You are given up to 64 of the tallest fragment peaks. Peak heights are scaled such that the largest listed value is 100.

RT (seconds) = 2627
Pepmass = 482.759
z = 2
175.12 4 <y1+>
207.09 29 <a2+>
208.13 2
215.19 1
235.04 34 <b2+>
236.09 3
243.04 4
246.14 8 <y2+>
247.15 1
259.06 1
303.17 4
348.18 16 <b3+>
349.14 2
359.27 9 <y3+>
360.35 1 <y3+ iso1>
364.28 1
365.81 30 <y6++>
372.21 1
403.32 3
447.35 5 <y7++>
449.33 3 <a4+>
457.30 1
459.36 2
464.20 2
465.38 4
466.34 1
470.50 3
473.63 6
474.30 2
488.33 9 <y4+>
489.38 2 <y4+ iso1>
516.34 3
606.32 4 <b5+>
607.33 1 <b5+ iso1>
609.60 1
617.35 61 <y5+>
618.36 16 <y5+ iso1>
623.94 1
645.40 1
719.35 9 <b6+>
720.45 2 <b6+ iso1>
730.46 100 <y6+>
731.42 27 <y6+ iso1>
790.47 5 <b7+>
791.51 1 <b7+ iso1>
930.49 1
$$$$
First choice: AYIEELAR
Certainty: confident, 99%
Runners-up: -
Modifications: none | Theoretical neutral mass: 963.5025 Da | Protein: Fibronectin type III domain protein (NCTC13307_04848, A0A381KP94) | Taxon: Clostridioides difficile

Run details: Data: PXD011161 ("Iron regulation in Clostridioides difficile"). Organism of origin: Clostridioides difficile 050-P50-2011. Cells lysed by sonication in urea/thiourea/CHAPS buffer, acetone precipitation, SDS-PAGE with lanes cut into 10 slices, in-gel trypsin digestion; nanoLC (self-packed C18, 80 min acetic acid/acetonitrile gradient) on an Orbitrap Elite. Recorded for this sample: material: cells (cytoplasmic proteome); genotype: wild type; treatment: low iron; dose: 0.2 µM iron; time: exponential growth phase; medium: Clostridium difficile minimal medium (CDMM). Protease: trypsin. Tandem mass spectra were obtained on LTQ Orbitrap Elite by means of CID fragmentation. Fragment m/z values are accurate only to about 0.5.